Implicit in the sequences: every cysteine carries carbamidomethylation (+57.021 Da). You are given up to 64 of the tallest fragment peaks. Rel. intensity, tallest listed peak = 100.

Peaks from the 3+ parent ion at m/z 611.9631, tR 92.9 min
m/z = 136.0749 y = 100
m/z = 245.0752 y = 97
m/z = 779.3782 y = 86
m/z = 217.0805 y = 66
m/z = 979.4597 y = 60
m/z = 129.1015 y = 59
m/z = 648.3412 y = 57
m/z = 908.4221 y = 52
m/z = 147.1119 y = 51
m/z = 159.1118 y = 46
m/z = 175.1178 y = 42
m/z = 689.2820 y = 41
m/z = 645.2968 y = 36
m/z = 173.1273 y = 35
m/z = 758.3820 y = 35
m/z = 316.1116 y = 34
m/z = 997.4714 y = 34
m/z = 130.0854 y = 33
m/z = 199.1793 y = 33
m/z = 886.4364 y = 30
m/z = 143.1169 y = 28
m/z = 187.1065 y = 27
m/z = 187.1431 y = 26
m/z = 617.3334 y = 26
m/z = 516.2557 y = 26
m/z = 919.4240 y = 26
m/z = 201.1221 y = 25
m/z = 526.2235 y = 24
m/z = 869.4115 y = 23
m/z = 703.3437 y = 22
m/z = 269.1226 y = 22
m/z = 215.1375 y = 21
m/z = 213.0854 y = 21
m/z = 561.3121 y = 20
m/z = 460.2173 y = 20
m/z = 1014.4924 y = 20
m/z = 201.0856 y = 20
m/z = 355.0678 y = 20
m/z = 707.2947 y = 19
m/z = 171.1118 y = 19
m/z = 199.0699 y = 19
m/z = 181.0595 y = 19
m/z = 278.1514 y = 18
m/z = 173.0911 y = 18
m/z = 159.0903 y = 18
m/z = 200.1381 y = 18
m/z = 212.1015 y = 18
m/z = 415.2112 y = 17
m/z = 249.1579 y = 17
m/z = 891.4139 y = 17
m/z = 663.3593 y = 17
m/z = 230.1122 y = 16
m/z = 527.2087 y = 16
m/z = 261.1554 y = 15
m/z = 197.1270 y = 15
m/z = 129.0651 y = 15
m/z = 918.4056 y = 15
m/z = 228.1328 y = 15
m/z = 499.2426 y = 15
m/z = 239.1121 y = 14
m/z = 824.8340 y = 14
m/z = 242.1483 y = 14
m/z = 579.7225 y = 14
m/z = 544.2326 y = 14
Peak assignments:
- y1 +K, 147.1119
- y2 +M, 278.1514
- y3 +H, 415.2112
- y4 +T, 516.2557
- y5 +E, 645.2968
- y6 +L, 758.3820
- y7 +Q, 886.4364
- y8 +Q, 1014.4924
- b5, 544.2326
- b6 +Y, 707.2947
- y1-H2O, 129.1015
- y1-NH3, 130.0854
- y7-NH3, 869.4115
- y8-NH3, 997.4714
- y8-NH3++, 499.2426
- b3-H2O, 269.1226
- b5-H2O, 526.2235
- b5-NH3, 527.2087
- b6-H2O, 689.2820
- Imm-Y, 136.0749
Proposed peptide: QGTQEYIQQLETHMK
Confidence: 0.95
Alternatives: QTGQEYIQQLETHMK - 0.05
Two adjacent residues could be the other way round.
Modified residues: none; Molecular formula: C78H124N22O27S; Calculated monoisotopic mass: 1832.8727 Da; Precursor mass error: -2.8 ppm; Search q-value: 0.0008; Observed mass: 1832.867 Da

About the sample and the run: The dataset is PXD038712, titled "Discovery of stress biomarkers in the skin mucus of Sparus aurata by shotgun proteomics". The material is from Sparus aurata. Conditions of this sample: material: skin mucus; treatment: repeated net-handling. The proteins were cleaved with trypsin. Spectrometer: Q Exactive.